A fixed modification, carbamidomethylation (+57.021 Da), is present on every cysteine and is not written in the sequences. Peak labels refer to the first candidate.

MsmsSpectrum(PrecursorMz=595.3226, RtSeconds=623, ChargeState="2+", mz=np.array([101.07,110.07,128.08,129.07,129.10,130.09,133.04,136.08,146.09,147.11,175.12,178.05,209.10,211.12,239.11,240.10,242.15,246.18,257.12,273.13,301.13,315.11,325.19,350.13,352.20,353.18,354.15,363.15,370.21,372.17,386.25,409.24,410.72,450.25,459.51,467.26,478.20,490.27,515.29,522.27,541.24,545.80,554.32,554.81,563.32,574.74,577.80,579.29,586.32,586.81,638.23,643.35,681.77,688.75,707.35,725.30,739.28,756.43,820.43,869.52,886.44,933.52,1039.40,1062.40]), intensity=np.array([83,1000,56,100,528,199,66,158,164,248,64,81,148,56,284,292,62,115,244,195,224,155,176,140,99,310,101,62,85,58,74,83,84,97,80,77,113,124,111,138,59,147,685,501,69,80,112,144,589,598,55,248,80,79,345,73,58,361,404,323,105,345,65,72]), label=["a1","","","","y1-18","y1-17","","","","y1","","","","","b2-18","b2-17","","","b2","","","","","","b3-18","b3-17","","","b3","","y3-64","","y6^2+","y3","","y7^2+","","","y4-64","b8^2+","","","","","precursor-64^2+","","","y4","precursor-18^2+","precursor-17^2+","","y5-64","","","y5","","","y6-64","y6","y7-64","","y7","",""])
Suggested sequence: QQILQEM[Oxidation]RK (high)
Modified residues: oxidation on M7 | Calculated monoisotopic mass: 1188.6285 Da | Precursor mass error: +1.8 ppm | Explained intensity: 53% | Bonds covered: 6 of 8 | Protein: LIM domain only protein 7 (LMO7, Q8WWI1) | Protein's organism: Homo sapiens | Order not fixed by the main ion series: M7-R8

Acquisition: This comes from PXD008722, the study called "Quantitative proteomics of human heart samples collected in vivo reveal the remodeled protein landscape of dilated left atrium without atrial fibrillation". The analysed material came from Homo sapiens. Sample conditions: material: right atrium biopsy; clinical group: mitral valve regurgitation; fraction: 7. The peptides result from digestion with trypsin. Instrument: Q Exactive; fragmentation: HCD.